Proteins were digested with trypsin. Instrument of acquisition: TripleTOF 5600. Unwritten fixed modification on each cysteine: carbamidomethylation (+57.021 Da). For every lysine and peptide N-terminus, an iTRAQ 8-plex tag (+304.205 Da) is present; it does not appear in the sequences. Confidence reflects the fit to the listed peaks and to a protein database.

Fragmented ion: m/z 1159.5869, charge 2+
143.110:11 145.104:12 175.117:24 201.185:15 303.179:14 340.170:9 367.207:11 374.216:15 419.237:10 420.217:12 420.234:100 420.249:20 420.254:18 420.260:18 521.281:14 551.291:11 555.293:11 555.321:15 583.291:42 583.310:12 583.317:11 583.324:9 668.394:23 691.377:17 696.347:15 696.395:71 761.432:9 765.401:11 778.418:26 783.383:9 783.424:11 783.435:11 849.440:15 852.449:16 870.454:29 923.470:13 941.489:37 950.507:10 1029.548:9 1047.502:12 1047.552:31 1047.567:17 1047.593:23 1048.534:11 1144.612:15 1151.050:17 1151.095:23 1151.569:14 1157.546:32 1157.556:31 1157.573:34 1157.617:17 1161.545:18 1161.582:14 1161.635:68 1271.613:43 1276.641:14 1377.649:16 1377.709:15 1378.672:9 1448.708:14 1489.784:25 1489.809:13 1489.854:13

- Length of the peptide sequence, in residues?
  The peptide is 19 residues long.

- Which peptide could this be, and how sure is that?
  DYLSSATDNPTASGLFAQR 0.99

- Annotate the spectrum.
  b1 (420.23), b3 (696.40), b9 (1271.61), b6 (941.49), y10 (1047.55), b8 (1157.56), b5 (870.45), y7 (778.42), y1 (175.12), a3 (668.39), y6 (691.38), parent-NH3++ (1151.05), y13 (1377.65), b5-H2O (852.45), y3 (374.22), y14 (1448.71), y2 (303.18), y4 (521.28), y11 (1161.58), y12 (1276.64), b6-H2O (923.47), b2 (583.31), b4-H2O (765.40), b4 (783.42), y9 (950.51), y10-H2O (1029.55)

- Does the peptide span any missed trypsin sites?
  No, none.

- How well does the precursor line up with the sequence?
  Expected m/z 1159.5819; deviation +4.3 ppm.

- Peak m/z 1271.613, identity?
  Identity of m/z 1271.613: b9 - the first 9 residues (DYLSSATDN), charge 1+.

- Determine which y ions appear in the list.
  y1, y2, y3, y4, y6, y7, y9, y10, y11, y12, y13 and y14.